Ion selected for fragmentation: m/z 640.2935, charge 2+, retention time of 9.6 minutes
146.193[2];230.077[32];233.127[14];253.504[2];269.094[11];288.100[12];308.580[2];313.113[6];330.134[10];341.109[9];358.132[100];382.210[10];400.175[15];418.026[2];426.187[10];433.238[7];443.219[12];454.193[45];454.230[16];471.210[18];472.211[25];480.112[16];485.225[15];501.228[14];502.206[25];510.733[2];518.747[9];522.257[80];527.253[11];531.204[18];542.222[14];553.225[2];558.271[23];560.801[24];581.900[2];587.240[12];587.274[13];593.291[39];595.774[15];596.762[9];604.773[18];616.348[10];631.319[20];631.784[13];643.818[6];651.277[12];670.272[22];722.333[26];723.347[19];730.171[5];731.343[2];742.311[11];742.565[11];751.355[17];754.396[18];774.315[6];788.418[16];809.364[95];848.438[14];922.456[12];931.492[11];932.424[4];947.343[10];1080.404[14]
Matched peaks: 522.26 y4, 593.29 y5, 722.33 y6, 809.36 y7, 922.46 y8, 518.75 y9++, 604.77 y11++, 358.13 b4, 595.77 y11-H2O++, 341.11 b4-NH3, 454.19 b5-NH3, 670.27 b7-NH3, 631.78 prec-NH3++, 230.08 internal-DN
Leading candidate: AGDNISEAPYDK (secure)
PTMs: none
Elemental formula: C54H82N14O22
Theoretical neutral mass: 1278.5728 Da
Precursor mass error: -0.3 ppm
Matched intensity: 47%
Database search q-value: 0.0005
From protein: Target of rapamycin complex 1 subunit TCO89 (TCO89, Q08921)
Protein positions: 300-311
Precursor neutral mass: 1278.572 Da
Order not fixed by the main ion series: G2-D3, P9-K12

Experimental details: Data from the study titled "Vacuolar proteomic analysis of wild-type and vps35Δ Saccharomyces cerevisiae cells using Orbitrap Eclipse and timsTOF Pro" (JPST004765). Derived from Saccharomyces cerevisiae. Experimental condition: strain: BY4741; material: isolated vacuoles; genotype: wild type; time: stationary phase. Digestion: trypsin.